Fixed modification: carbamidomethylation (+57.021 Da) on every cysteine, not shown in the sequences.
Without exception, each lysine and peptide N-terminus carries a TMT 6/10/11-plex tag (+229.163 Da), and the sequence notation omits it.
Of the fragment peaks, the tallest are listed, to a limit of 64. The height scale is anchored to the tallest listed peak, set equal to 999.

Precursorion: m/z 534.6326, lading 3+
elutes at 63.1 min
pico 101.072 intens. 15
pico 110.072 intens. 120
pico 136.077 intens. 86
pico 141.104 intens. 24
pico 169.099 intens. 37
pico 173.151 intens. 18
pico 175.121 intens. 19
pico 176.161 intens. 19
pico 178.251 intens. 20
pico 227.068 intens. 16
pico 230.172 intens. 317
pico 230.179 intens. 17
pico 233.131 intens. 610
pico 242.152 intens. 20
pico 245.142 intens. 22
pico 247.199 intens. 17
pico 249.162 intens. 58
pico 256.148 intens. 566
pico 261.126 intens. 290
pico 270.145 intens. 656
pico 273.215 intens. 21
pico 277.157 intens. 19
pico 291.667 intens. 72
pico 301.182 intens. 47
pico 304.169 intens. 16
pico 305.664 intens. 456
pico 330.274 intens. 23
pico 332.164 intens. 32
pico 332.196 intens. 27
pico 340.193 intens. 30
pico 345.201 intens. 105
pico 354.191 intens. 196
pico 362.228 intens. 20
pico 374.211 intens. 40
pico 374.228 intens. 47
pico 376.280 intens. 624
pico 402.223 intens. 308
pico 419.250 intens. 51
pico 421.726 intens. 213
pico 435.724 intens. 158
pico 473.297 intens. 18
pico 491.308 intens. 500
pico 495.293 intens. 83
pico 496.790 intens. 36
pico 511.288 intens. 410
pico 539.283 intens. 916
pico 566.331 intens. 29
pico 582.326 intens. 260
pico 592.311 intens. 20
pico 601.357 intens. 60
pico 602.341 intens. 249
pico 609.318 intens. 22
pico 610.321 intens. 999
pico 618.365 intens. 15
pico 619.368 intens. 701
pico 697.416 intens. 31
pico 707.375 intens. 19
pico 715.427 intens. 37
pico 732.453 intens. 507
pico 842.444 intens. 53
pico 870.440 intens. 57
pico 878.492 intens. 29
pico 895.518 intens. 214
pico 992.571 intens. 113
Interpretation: DGHAPYLQDK - 99%
Modified residues: only the fixed ones
Precursor mass error: +9.0 ppm
Fragment annotation: [(101.072, "Imm-Q"), (110.072, "Imm-H"), (136.077, "Imm-Y"), (141.104, "internal AP-CO"), (169.099, "internal AP"), (230.172, "tag ion"), (233.131, "internal PY-CO"), (242.152, "internal LQ"), (249.162, "internal YL-CO"), (261.126, "internal PY"), (270.145, "b3²⁺"), (277.157, "internal YL"), (301.182, "y3-H2O²⁺"), (305.664, "b4²⁺"), (332.164, "internal APY"), (345.201, "b1"), (354.191, "b5²⁺"), (374.211, "internal PYL"), (374.228, "a2"), (376.280, "y1"), (402.223, "b2"), (435.724, "b6²⁺"), (473.297, "y2-H2O"), (491.308, "y2"), (496.790, "y6²⁺"), (511.288, "a3"), (539.283, "b3"), (582.326, "a4"), (592.311, "b4-H2O"), (601.357, "y3-H2O"), (602.341, "y3-NH3"), (610.321, "b4"), (619.368, "y3"), (707.375, "b5"), (715.427, "y4-NH3"), (732.453, "y4"), (842.444, "a6"), (870.440, "b6"), (878.492, "y5-NH3"), (895.518, "y5"), (992.571, "y6")]

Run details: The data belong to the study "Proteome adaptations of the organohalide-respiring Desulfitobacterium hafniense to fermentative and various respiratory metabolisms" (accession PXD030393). The sample originates from Desulfitobacterium hafniense DCB-2. Cell pellets sonicated, SDS-solubilised, FASP digestion with Lys-C/trypsin, TMT10plex labelling, pooled, OFF-Gel fractionation into 12 fractions; nano RP C18 LC on Orbitrap Fusion Lumos, top-speed DDA with HCD. Cleavage enzyme: trypsin. Fragment spectra were generated by HCD and measured on Orbitrap Fusion Lumos.